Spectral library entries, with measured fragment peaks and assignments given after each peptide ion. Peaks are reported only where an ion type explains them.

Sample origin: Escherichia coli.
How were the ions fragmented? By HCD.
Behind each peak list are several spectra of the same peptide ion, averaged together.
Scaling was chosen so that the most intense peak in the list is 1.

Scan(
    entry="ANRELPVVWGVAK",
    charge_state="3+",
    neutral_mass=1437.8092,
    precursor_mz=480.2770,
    msms=[(129.102, 0.56, "y1-H2O"), (130.086, 0.25, "y1-NH3"), (147.113, 0.49, "y1"), (159.092, 0.94, "W immonium"), (200.139, 0.16, "y2-H2O"), (201.123, 0.09, "y2-NH3"), (218.150, 0.63, "y2"), (272.149, 0.16, "y5-NH3++"), (292.658, 0.10, "b5++"), (296.198, 0.08, "PVV internal"), (317.218, 0.20, "y3"), (332.676, 0.09, "b6-NH3++"), (341.187, 0.64, "b6++"), (374.240, 0.76, "y4"), (414.212, 0.15, "WGVA internal"), (443.237, 0.26, "a4"), (471.232, 0.51, "b4"), (556.320, 0.28, "a5"), (560.318, 1.00, "y5"), (584.315, 0.95, "b5"), (585.310, 0.27, "b5 isotope"), (638.362, 0.23, "PVVWGV internal"), (659.387, 0.85, "y6"), (664.342, 0.31, "b6-NH3"), (752.447, 0.36, "a7"), (753.440, 0.11, "a7 isotope"), (758.454, 0.24, "y7"), (780.434, 0.65, "b7"), (851.502, 0.14, "a8"), (855.502, 0.15, "y8"), (879.498, 0.21, "b8")]
)
Confidence: near certain